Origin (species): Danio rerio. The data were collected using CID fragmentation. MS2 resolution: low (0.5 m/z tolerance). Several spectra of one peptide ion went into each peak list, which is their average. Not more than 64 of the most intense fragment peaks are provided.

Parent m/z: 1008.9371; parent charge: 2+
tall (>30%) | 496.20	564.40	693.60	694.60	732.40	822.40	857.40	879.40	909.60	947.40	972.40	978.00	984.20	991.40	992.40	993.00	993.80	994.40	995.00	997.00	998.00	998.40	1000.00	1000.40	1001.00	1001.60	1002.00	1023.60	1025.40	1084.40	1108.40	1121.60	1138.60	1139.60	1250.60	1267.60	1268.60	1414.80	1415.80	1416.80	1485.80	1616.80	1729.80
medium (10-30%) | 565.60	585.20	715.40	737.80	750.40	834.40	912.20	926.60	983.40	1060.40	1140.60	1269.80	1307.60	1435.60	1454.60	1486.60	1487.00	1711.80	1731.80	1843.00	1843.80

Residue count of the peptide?
The peptide is 17 residues long.

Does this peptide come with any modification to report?
No modifications to list.

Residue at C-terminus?
Arginine (R)

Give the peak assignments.
* 564.40 = y4
* 693.60 = y5 +E
* 822.40 = y6 +E
* 909.60 = y7 +S
* 1023.60 = y8 +N
* 1138.60 = y9 +D
* 1267.60 = y10 +E
* 1414.80 = y11 +F
* 1485.80 = y12 +A
* 750.40 = b7
* 879.40 = b8 +E
* 994.40 = b9 +D
* 1108.40 = b10 +N
* 1616.80 = b14
* 1729.80 = b15 +I
* 1843.00 = b16 +I
* 585.20 = b6-H2O
* 732.40 = b7-H2O
* 1307.60 = b12-NH3
* 1435.60 = b13-H2O
* 1711.80 = b15-H2O
* 1000.00 = p-H2O 2+
* 565.60 = y4 isotope
* 1139.60 = y9 isotope
* 1268.60 = y10 isotope
* 1843.80 = b16 isotope

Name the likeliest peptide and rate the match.
  SADEEAFEDNSEEYIIR (prob. 0.99)

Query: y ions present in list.
y4, y5, y6, y7, y8, y9, y10, y11 and y12.

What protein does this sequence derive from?
Exportin-2 (cse1l, Q7SZC2), residues 356 to 372.

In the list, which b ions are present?
b7, b8, b9, b10, b14, b15 and b16.